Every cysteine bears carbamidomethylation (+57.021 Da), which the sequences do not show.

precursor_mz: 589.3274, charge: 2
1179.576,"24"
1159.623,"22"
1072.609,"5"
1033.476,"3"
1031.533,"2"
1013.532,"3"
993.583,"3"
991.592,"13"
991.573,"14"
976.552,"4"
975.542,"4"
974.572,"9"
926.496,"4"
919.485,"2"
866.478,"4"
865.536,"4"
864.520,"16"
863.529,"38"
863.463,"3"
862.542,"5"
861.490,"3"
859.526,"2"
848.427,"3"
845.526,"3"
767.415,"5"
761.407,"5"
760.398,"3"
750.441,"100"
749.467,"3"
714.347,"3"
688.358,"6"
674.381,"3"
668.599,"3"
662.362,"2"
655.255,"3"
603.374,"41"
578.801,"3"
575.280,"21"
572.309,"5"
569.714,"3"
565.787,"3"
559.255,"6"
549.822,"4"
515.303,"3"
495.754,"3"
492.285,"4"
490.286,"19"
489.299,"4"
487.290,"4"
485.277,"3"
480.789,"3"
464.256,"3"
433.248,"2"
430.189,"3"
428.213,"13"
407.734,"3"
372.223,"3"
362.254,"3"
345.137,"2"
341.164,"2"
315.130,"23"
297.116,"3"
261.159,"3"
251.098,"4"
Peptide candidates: {"AENLFLK(+86.04)EK": 0.75, "AENLFLKEK(+86.04)": 0.10}
Positional isomers that this scan does not fully resolve.
Protein: Kinesin-like protein KIF15 (Kif15, Q6P9L6) | Position in protein: 1375-1383 | Species: Mus musculus
Peak labels (best match):
- y3, 490.286
- y4, 603.374
- y5, 750.441
- y6, 863.529
- b3, 315.130
- b4, 428.213
- b5, 575.280
- b6, 688.358
- b8, 1031.533
- y6-H2O, 845.526
- b3-H2O, 297.116
- b8-H2O, 1013.532
- int LF, 261.159

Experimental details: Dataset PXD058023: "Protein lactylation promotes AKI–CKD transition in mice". Species sampled: Mus musculus. Sample details: material: kidney. The sample was digested using trypsin. The spectra were recorded on timsTOF Pro. Peaks come from MaxQuant's processed lists, in which most multiply charged fragments are given as 1+.